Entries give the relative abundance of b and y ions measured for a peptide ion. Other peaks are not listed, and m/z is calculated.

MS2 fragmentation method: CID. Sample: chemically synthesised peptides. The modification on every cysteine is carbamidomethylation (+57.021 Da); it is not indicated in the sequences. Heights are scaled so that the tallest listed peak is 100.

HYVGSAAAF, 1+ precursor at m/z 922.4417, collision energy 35
301.130 : 6 = b2
400.198 : 7 = b3
457.219 : 9 = b4
523.251 : 1 = y6
544.251 : 4 = b5
615.289 : 21 = b6
622.320 : 18 = y7
686.326 : 56 = b7
757.363 : 100 = b8
785.383 : 5 = y8

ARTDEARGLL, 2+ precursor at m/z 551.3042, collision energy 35
228.146 : 8 = b2
245.186 : 2 = y2
265.176 : 5 = y5++
329.193 : 5 = b3
387.211 : 5 = y7++
400.704 : 37 = b7++
429.215 : 12 = b8++
444.220 : 97 = b4
458.309 : 7 = y4
485.757 : 32 = b9++
515.786 : 5 = y9++
529.346 : 100 = y5
573.263 : 53 = b5
644.300 : 8 = b6
658.388 : 75 = y6
773.415 : 20 = y7
857.422 : 3 = b8
874.463 : 34 = y8

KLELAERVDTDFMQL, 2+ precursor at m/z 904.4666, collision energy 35
260.160 : 2 = y2
371.229 : 3 = b3
391.201 : 3 = y3
484.313 : 2 = b4
527.798 : 1 = b9++
538.269 : 4 = y4
555.350 : 5 = b5
562.774 : 1 = y9++
578.322 : 3 = b10++
627.295 : 3 = y10++
635.836 : 5 = b11++
653.296 : 3 = y5
662.814 : 3 = y11++
684.393 : 5 = b6
709.370 : 15 = b12++
719.356 : 4 = y12++
754.344 : 8 = y6
774.890 : 25 = b13++
783.877 : 14 = y13++
838.919 : 100 = b14++
840.494 : 51 = b7
869.371 : 16 = y7
939.562 : 10 = b8
968.439 : 2 = y8
1054.589 : 25 = b9
1124.541 : 6 = y9
1155.637 : 7 = b10
1253.583 : 6 = y10
1270.664 : 25 = b11
1324.620 : 7 = y11
1417.732 : 13 = b12
1437.704 : 5 = y12
1548.773 : 20 = b13
1566.747 : 5 = y13
1679.831 : 2 = y14

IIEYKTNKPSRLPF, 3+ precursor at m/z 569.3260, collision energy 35
227.175 : 5 = b2
356.218 : 1 = b3
358.708 : 7 = y6++
495.785 : 3 = b8++
530.301 : 3 = y9++
532.324 : 11 = y4
594.348 : 4 = y10++
619.356 : 2 = y5
675.880 : 19 = y11++
716.409 : 17 = y6
722.420 : 2 = b12++
740.401 : 100 = y12++
770.946 : 1 = b13++
796.943 : 18 = y13++
990.562 : 2 = b8

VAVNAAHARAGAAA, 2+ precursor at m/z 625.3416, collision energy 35
270.181 : 2 = b3
360.188 : 2 = y5
362.696 : 4 = y8++
367.701 : 3 = b8++
384.224 : 3 = b4
398.215 : 4 = y9++
433.733 : 3 = y10++
445.751 : 9 = b9++
455.261 : 5 = b5
481.270 : 11 = b10++
490.755 : 32 = y11++
509.781 : 23 = b11++
516.289 : 18 = y6
526.298 : 9 = b6
540.289 : 37 = y12++
545.299 : 51 = b12++
575.807 : 21 = y13++
580.818 : 100 = b13++
587.326 : 50 = y7
663.357 : 19 = b7
724.385 : 64 = y8
734.394 : 17 = b8
795.422 : 39 = y9
866.459 : 19 = y10
890.495 : 10 = b9
961.533 : 2 = b10
980.502 : 17 = y11
1079.570 : 2 = y12
1089.591 : 1 = b12

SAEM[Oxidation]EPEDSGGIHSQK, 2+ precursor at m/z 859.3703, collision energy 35
288.119 : 2 = b3
362.203 : 10 = y3
435.154 : 4 = b4
499.262 : 11 = y4
564.197 : 13 = b5
577.775 : 7 = y11++
612.346 : 2 = y5
661.250 : 1 = b6
669.368 : 5 = y6
715.814 : 15 = y13++
726.389 : 9 = y7
780.336 : 8 = y14++
786.318 : 4 = b15++
790.292 : 4 = b7
813.421 : 39 = y8
815.854 : 2 = y15++
905.319 : 13 = b8
928.448 : 12 = y9
992.351 : 3 = b9
1049.373 : 2 = b10
1057.491 : 4 = y10
1154.544 : 100 = y11
1219.478 : 6 = b12
1283.586 : 11 = y12
1356.537 : 12 = b13
1430.622 : 1 = y13
1443.569 : 4 = b14
1571.628 : 3 = b15

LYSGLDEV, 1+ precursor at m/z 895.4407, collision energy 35
277.155 : 1 = b2
362.156 : 4 = y3
364.187 : 3 = b3
421.208 : 6 = b4
475.240 : 7 = y4
532.261 : 12 = y5
534.292 : 27 = b5
619.293 : 73 = y6
649.319 : 49 = b6
778.362 : 100 = b7
782.357 : 6 = y7

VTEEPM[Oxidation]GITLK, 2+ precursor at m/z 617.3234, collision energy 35
201.123 : 7 = b2
260.197 : 2 = y2
330.166 : 4 = b3
361.245 : 30 = y3
388.223 : 22 = y7++
459.209 : 29 = b4
474.329 : 1 = y4
517.265 : 18 = y9++
531.350 : 8 = y5
556.261 : 1 = b5
567.789 : 28 = y10++
678.385 : 1 = y6
703.297 : 3 = b6
775.438 : 100 = y7
873.402 : 20 = b8
904.481 : 28 = y8
974.450 : 3 = b9
1033.523 : 45 = y9
1087.534 : 5 = b10
1134.571 : 3 = y10

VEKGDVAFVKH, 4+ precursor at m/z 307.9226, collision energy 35
156.077 : 5 = y1
265.134 : 3 = b5++
265.658 : 11 = y4++
301.176 : 5 = y5++
334.191 : 22 = y9+++
350.711 : 16 = y6++
377.205 : 100 = y10+++
383.240 : 5 = y3
436.735 : 11 = y8++
530.309 : 8 = y4

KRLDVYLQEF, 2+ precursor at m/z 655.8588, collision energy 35
285.203 : 2 = b2
295.129 : 4 = y2
388.227 : 2 = b6++
423.187 : 7 = y3
444.769 : 3 = b7++
508.798 : 17 = b8++
513.314 : 19 = b4
536.271 : 5 = y4
573.319 : 100 = b9++
612.383 : 23 = b5
699.335 : 7 = y5
775.446 : 23 = b6
798.403 : 6 = y6
888.530 : 38 = b7
1016.589 : 48 = b8
1145.631 : 2 = b9
1182.615 : 3 = y9

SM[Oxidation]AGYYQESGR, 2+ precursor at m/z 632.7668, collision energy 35
232.140 : 4 = y2
235.075 : 17 = b2
288.640 : 3 = y5++
306.112 : 11 = b3
319.172 : 14 = y3
363.133 : 6 = b4
448.215 : 25 = y4
480.215 : 3 = y8++
515.733 : 4 = y9++
526.197 : 22 = b5
576.274 : 37 = y5
589.251 : 7 = y10++
689.260 : 12 = b6
739.337 : 87 = y6
817.319 : 8 = b7
902.400 : 25 = y7
946.361 : 8 = b8
959.422 : 56 = y8
1030.459 : 100 = y9
1033.393 : 5 = b9
1090.415 : 1 = b10

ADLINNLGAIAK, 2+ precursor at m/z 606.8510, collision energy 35
218.150 : 12 = y2
300.155 : 23 = b3
331.234 : 9 = y3
402.271 : 9 = y4
413.239 : 19 = b4
457.277 : 4 = y9++
459.293 : 31 = y5
513.819 : 38 = y10++
527.282 : 6 = b5
571.332 : 3 = y11++
572.377 : 10 = y6
641.325 : 3 = b6
686.420 : 16 = y7
754.409 : 10 = b7
800.462 : 100 = y8
811.431 : 4 = b8
882.468 : 8 = b9
913.547 : 31 = y9
995.552 : 21 = b10
1026.631 : 4 = y10
1066.589 : 11 = b11

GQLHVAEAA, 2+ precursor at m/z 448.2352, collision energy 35
161.092 : 9 = y2
186.087 : 3 = b2
290.135 : 2 = y3
361.172 : 2 = y4
368.193 : 3 = b7++
403.711 : 100 = b8++
436.230 : 3 = b4
460.240 : 1 = y5
535.299 : 3 = b5
597.299 : 2 = y6
606.336 : 9 = b6
710.383 : 5 = y7
735.378 : 30 = b7
806.416 : 16 = b8

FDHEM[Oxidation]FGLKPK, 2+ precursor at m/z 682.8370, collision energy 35
244.166 : 19 = y2
372.261 : 8 = y3
400.162 : 5 = b3
440.668 : 1 = b7++
483.260 : 2 = y8++
485.345 : 2 = y4
529.204 : 7 = b4
542.366 : 14 = y5
551.789 : 100 = y9++
561.258 : 3 = b9++
609.303 : 6 = y10++
609.784 : 8 = b10++
676.240 : 5 = b5
689.434 : 4 = y6
823.308 : 5 = b6
836.470 : 10 = y7
880.329 : 4 = b7
965.512 : 12 = y8
993.413 : 22 = b8
1102.571 : 1 = y9
1121.508 : 23 = b9
1217.598 : 2 = y10